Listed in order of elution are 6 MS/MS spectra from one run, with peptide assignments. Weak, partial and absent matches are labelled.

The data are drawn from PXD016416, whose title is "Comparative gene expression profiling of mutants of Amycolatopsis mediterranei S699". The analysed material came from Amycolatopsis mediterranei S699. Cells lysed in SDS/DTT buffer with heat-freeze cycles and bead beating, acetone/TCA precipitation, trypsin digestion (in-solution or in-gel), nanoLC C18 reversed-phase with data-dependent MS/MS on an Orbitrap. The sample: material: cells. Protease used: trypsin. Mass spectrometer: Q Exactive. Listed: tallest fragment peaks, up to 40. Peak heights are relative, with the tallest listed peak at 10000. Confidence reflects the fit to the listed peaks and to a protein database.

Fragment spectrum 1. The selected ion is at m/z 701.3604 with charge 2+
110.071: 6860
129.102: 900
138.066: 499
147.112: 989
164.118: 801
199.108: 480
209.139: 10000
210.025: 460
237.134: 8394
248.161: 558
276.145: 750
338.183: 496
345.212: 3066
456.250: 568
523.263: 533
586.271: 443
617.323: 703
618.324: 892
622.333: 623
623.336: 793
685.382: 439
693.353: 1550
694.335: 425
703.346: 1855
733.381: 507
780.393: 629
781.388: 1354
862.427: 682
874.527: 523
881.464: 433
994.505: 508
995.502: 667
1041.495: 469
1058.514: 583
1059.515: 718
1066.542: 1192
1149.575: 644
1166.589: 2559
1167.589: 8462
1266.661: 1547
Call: HVTANVYGSQPTK (confidence 99%)
Chemical formula: C61H96N18O20
Peak annotations:
110.071,Imm-H
129.102,y1-18
147.112,y1
199.108,int(PT)
209.139,a2
237.134,b2
248.161,y2
338.183,b3
345.212,y3
456.250,y4-17
523.263,b5
617.323,y6
622.333,b6
780.393,y7
862.427,y8-17

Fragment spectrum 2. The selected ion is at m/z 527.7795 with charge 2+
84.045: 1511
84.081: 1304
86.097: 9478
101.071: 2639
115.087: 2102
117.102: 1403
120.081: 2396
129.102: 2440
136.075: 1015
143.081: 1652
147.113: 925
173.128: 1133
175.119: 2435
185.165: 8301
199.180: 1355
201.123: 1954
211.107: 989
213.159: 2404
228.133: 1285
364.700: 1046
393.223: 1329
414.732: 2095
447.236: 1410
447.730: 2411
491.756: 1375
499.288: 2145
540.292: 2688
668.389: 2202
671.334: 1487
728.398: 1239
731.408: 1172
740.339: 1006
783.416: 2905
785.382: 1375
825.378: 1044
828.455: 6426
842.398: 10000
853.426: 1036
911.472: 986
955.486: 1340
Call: AAQDKFFAR via the M+1 peak (confidence 99%)
Chemical formula: C48H72N14O13
Peak annotations:
84.045,Imm-Q-17
84.081,Imm-K-17
101.071,Imm-Q
115.087,a2
120.081,Imm-F
143.081,b2
175.119,y1
393.223,y3
447.236,y7-18(2+)
447.730,y7-17(2+)
491.756,y8(2+)
540.292,y4
668.389,y5
783.416,y6
911.472,y7

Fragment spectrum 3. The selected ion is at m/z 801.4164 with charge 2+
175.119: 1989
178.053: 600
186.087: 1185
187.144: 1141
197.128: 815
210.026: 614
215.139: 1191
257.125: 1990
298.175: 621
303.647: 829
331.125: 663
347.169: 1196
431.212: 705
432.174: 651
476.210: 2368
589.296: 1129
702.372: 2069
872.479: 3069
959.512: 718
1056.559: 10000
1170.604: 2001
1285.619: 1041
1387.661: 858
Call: ITTDNPSGLLIEGDR via the M+1 peak (confidence 99%)
Chemical formula: C67H113N19O26
Peak annotations:
175.119,y1
187.144,a2
197.128,b2-18
215.139,b2
298.175,b3-18
331.125,int(TDN)
347.169,y3
431.212,b4
432.174,int(TTDN)
476.210,y4
589.296,y5
702.372,y6
872.479,y8
959.512,y9
1056.559,y10
1170.604,y11
1285.619,y12

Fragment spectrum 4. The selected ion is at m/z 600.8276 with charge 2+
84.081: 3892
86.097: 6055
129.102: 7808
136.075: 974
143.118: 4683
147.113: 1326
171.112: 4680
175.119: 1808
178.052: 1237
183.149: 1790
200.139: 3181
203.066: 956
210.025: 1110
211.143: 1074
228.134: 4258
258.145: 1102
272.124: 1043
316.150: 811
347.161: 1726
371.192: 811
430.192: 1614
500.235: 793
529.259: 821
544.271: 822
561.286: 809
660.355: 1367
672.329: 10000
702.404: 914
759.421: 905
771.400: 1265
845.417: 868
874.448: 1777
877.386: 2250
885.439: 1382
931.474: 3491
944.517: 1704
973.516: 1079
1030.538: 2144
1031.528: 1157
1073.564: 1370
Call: VAVGDVVE[Carbamidomethyl]VEK (confidence 65%) or VAVGDVVEVE[Carbamidomethyl]K (confidence 10%)
The fragments leave the site open.
Peak annotations, taking the likeliest candidate:
84.081,Imm-K-17
129.102,y1-18
143.118,a2
147.113,y1
171.112,b2
228.134,int(AVG)
258.145,y2-18
272.124,int(VGD)
371.192,int(VGDV)
500.235,int(DVVE[Carbamidomethyl])
561.286,y4
660.355,y5
759.421,y6
874.448,y7
931.474,y8
1030.538,y9

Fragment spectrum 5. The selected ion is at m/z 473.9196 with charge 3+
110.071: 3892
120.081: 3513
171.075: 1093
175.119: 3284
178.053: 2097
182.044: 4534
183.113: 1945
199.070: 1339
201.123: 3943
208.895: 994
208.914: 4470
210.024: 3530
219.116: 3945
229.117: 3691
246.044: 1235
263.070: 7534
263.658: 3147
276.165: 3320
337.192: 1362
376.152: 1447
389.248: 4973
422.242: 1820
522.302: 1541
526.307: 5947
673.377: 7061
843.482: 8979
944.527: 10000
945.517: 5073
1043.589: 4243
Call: LDM[Oxidation]VTGLFHLTR via the M+1 peak (confidence 99%)
Chemical formula: C63H103N17O18S
Peak annotations:
110.071,Imm-H
120.081,Imm-F
175.119,y1
201.123,a2
229.117,b2
263.070,int(DM[Oxidation])
263.658,y4(2+)
276.165,y2
337.192,y5(2+)
376.152,b3
389.248,y3
422.242,y7(2+)
522.302,y9(2+)
526.307,y4
673.377,y5
843.482,y7
944.527,y8
1043.589,y9

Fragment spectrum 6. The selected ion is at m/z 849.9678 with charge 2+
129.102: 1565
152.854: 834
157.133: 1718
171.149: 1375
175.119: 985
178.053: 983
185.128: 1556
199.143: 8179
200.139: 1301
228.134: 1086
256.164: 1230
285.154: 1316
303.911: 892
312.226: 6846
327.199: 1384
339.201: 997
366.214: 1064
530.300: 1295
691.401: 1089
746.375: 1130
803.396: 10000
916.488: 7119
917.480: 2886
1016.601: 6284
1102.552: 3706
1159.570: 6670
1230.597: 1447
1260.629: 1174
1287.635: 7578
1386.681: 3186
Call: VVIVGAGWIGSEAAAAAR via the M+1 peak (confidence 90%)
Chemical formula: C76H124N22O22
Peak annotations:
171.149,a2
175.119,y1
199.143,b2
228.134,int(VGA)
285.154,int(VGAG)
312.226,b3
530.300,y6
746.375,y8
803.396,y9
1102.552,y11
1159.570,y12
1287.635,y14